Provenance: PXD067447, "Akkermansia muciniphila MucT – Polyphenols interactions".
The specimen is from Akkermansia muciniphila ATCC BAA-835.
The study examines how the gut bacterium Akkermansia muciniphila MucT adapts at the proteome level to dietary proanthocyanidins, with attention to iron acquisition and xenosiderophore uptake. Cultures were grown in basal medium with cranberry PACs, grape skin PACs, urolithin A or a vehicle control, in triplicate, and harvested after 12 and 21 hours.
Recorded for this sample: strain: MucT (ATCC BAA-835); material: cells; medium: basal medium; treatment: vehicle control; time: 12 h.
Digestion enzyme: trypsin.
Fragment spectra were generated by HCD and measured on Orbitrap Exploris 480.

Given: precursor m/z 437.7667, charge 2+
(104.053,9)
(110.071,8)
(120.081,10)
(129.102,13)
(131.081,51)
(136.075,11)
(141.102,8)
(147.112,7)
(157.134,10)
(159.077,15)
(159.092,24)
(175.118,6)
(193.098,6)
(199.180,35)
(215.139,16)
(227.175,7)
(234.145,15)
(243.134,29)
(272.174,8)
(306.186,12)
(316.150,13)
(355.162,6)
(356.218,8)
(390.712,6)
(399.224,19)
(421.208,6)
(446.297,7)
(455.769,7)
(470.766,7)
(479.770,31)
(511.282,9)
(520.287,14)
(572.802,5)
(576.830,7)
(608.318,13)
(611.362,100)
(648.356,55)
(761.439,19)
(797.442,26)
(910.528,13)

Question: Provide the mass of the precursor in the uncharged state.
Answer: 873.519 Da; that is (m/z − 1.00728) times 2.

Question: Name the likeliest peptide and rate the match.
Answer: LLSDLVSK
Estimated probability: 99%
Close rivals: n/a

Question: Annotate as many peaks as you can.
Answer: y1-H2O at 129.102, y1 at 147.112, a2 at 199.180, y4-NH3^2 at 215.139, b2 at 227.175, y2 at 234.145, int. LSD at 316.150, y4 at 446.297, y6 at 648.356, y7 at 761.439

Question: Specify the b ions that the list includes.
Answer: b2.